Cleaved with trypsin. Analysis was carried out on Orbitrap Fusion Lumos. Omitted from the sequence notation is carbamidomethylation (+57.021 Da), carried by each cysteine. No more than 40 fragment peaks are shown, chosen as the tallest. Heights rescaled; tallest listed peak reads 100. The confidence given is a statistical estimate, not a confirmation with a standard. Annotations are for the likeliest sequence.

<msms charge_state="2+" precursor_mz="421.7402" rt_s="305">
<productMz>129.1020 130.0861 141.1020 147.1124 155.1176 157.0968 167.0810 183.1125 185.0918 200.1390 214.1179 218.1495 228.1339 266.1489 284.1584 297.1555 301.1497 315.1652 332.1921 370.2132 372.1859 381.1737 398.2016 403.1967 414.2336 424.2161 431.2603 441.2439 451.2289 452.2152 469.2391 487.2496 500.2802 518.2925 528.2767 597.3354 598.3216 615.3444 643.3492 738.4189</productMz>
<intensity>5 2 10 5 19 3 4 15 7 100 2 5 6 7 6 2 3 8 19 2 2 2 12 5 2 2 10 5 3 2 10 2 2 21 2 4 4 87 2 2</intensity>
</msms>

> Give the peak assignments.
mz,ion
129.10,y1-H2O
130.09,y1-NH3
147.11,y1
157.10,internal PS-CO
167.08,internal PS-H2O
185.09,internal PS
200.14,a2
214.12,internal VN
218.15,y2
228.13,b2
266.15,internal PSV-H2O
284.16,internal PSV
301.15,internal SVN
315.17,y3-NH3
332.19,y3
372.19,internal SVNA
398.20,internal PSVN
414.23,y4-NH3
431.26,y4
469.24,internal PSVNA
500.28,y5-H2O
518.29,y5
597.34,y6-H2O
598.32,y6-NH3
615.34,y6

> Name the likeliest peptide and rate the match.
- NIPSVNAK	99%